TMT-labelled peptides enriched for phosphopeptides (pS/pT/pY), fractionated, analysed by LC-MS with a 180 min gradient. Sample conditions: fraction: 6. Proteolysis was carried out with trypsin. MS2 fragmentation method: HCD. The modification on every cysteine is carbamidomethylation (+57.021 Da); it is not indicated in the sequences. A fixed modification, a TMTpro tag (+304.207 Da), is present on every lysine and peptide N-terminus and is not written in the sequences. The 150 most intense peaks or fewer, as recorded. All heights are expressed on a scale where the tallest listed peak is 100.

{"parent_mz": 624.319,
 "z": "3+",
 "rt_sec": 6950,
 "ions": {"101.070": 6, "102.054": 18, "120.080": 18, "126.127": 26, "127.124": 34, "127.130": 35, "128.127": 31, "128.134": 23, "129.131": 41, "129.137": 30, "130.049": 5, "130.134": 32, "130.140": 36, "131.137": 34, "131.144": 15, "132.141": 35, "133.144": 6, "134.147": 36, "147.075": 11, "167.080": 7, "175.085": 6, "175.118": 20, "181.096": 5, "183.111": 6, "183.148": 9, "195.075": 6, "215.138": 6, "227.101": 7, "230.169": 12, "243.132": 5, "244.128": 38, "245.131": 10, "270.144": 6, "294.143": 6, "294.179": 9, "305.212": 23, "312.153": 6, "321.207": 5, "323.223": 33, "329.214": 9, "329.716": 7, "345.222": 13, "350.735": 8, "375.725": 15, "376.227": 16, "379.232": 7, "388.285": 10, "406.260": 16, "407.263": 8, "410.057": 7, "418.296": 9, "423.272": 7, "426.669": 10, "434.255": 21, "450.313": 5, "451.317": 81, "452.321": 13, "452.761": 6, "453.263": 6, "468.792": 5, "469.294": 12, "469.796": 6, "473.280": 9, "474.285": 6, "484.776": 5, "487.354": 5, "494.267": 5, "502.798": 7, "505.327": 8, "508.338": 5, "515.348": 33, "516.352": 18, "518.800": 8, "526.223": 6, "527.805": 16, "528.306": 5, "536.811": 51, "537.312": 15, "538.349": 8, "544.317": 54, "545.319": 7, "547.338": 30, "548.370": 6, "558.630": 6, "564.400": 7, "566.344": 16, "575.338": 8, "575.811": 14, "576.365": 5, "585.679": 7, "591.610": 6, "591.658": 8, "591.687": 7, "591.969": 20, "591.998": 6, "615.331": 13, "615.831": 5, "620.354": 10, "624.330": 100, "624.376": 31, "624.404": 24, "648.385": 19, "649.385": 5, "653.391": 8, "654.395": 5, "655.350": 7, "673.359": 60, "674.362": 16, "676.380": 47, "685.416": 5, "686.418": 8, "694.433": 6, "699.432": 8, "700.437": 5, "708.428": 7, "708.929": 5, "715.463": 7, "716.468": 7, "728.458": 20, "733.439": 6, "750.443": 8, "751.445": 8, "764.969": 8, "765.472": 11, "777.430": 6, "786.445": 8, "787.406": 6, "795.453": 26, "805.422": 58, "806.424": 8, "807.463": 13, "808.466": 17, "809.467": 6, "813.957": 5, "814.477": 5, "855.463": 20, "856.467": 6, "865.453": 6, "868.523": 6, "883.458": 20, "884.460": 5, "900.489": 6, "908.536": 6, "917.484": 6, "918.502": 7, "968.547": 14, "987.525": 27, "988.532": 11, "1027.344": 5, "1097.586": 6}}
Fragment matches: 175.118 y1 +R, 345.222 y3 +GI, 473.280 y4 +Q, 544.317 y5 +A, 673.359 y6 +E, 786.445 y7 +L, 434.255 b1 +E, 547.338 b2 +L, 676.380 b3 +E, 805.422 b4 +E, 918.502 b5 +L, 655.350 y6-H2O, 855.463 y8-H3PO4, 968.547 y9-H3PO4, 484.776 y9-H3PO4(2+), 1097.586 y10-H3PO4, 787.406 b4-H2O, 900.489 b5-H2O, 987.525 b6-H3PO4, 406.260 a1, 648.385 a3, 777.430 a4, 591.658 parent-H3PO4(3+), 101.070 imm Q, 102.054 imm E, 305.212 cleaved tag, 126.127 reporter, 127.124 reporter, 127.130 reporter, 128.127 reporter, 128.134 reporter, 129.131 reporter, 129.137 reporter, 130.134 reporter, 130.140 reporter, 131.137 reporter, 131.144 reporter, 132.141 reporter, 133.144 reporter, 134.147 reporter, 407.263 a1+i, 474.285 y4+i, 545.319 y5+i, 591.998 parent-H3PO4(3+)+i, 649.385 a3+i, 674.362 y6+i, 806.424 b4+i, 856.467 y8-H3PO4+i, 988.532 b6-H3PO4+i
First choice: ELEELS(ph)LEAQGIR
Confidence: 99%
Monoisotopic mass: 1869.9410 Da; Cleavages seen: 11 of 12; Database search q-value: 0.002; Measured neutral mass: 1869.935 Da